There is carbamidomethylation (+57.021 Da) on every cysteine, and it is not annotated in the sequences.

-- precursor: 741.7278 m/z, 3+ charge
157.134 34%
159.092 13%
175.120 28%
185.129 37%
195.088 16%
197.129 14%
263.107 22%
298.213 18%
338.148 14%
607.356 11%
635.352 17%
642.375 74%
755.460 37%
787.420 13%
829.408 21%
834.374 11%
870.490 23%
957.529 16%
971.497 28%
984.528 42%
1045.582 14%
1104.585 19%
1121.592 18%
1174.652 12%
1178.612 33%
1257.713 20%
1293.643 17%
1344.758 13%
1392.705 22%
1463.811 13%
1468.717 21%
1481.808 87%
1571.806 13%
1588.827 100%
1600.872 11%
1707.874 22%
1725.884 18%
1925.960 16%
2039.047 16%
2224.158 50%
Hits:
1. ALLAEHPVVDGHNDLPWALR [confident]
Theoretical neutral mass: 2222.1596 Da; Precursor mass error: +0.9 ppm; Matched intensity: 66%; Bond coverage: 13 of 19; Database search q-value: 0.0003; From protein: Membrane dipeptidase (Peptidase family M19) (SRIMR7_24930, A0ABY3Z503); Residues: 10-29; Taxon: Streptomyces rimosus; Precursor neutral mass: 2222.162 Da
Fragment annotation: 157.134 (a2) | 159.092 (imm W) | 175.120 (y1) | 185.129 (b2) | 195.088 (int(GH)) | 197.129 (int(PV)) | 298.213 (b3) | 338.148 (int(AEH)) | 607.356 (a6) | 635.352 (b6) | 642.375 (y5) | 755.460 (y6) | 870.490 (y7) | 984.528 (y8) | 1121.592 (y9) | 1178.612 (y10) | 1293.643 (y11) | 1392.705 (y12) | 1468.717 (b14) | 1571.806 (y14-NH3) | 1588.827 (y14) | 1707.874 (y15-H2O) | 1725.884 (y15) | 1925.960 (y17) | 2039.047 (y18)

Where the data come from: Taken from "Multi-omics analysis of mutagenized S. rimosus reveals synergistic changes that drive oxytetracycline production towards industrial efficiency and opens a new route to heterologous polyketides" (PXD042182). Species of origin: Streptomyces rimosus subsp. rimosus. Sample details: material: cells. The enzyme used for digestion was trypsin. The spectra were recorded on Q Exactive HF. Charge deconvolution was applied to those fragments whose charge was readable.